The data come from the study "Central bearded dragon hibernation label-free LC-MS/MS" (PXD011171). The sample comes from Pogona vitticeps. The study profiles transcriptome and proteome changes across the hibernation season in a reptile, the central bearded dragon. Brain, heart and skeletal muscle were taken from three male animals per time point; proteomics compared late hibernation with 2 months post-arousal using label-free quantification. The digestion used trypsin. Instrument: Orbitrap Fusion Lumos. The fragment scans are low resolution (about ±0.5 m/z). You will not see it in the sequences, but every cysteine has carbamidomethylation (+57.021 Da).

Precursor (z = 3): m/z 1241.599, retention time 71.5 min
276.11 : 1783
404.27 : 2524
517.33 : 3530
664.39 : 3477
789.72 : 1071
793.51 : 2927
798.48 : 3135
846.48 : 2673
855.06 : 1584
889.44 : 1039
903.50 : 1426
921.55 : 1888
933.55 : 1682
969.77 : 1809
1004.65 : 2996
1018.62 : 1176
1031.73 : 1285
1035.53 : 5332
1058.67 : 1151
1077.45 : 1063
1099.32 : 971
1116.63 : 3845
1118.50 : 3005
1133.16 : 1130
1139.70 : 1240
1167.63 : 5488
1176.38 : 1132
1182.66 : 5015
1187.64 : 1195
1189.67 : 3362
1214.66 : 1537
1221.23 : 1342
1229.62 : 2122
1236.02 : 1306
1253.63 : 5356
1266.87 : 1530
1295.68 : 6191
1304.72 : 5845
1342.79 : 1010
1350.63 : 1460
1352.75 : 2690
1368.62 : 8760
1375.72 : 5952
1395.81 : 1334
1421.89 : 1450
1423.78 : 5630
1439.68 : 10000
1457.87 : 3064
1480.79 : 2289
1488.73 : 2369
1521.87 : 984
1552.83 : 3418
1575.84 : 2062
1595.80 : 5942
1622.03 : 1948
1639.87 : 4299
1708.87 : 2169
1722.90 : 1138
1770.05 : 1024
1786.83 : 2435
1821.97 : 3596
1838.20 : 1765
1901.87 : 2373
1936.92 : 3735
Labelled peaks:
mz,ion
276.11,y2
404.27,y3
517.33,y4
664.39,y5
793.51,y6
798.48,b16++
846.48,b8
855.06,b17++
903.50,y7-H2O
921.55,y7
933.55,b9
1004.65,b10
1018.62,y8-NH3
1035.53,y8
1139.70,a11
1167.63,b11
1182.66,y9
1214.66,y22++
1253.63,y10
1295.68,b12
1350.63,y11-H2O
1352.75,b13
1368.62,y11
1395.81,y25++
1423.78,b14
1439.68,y12
1480.79,b15
1552.83,y13
1595.80,b16
1639.87,y14
1708.87,b17
1786.83,y15
1821.97,b18
1901.87,y16
1936.92,b19
Sequence: ASYSAPLRSAYQGAGDLLDFSLADAM[Oxidation]NQEFLQTR - very high
PTMs: oxidation on M26 | Chemical formula: C162H248N44O55S | Theoretical neutral mass: 3721.7682 Da | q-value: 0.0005 | Organism: Pogona vitticeps | Observed mass: 3721.775 Da | Residues whose order the peaks leave open: A1-R8, T33-R34